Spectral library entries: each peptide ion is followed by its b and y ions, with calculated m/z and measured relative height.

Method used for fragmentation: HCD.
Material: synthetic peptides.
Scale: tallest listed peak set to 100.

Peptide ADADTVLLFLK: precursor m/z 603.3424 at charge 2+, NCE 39
147.113, 32 y1
187.071, 100 b2
258.108, 13 b3
260.197, 38 y2
373.135, 6 b4
407.265, 54 y3
474.183, 3 b5
520.349, 35 y4
633.433, 43 y5
732.502, 20 y6
833.549, 20 y7
948.576, 15 y8
1019.614, 11 y9
1134.641, 4 y10

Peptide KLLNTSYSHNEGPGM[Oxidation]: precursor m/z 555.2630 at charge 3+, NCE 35
166.053, 100 y1
223.075, 33 y2
242.186, 8 b2
320.127, 24 y3
355.270, 7 b3
377.149, 7 y4
469.313, 2 b4
522.777, 8 b9²⁺
570.361, 4 b5
579.799, 20 b10²⁺
644.320, 17 b11²⁺
657.393, 5 b6
672.831, 51 b12²⁺
721.357, 5 b13²⁺
749.868, 13 b14²⁺
757.293, 1 y7
820.456, 2 b7
907.488, 7 b8
1044.547, 5 b9

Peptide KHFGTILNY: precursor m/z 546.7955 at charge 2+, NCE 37
182.081, 90 y1
266.161, 69 b2
286.153, 4 b5²⁺
296.124, 46 y2
342.695, 10 b6²⁺
399.237, 4 b7²⁺
409.208, 4 y3
413.230, 32 b3
470.251, 9 b4
571.299, 47 b5
684.383, 100 b6
797.467, 38 b7
911.510, 14 b8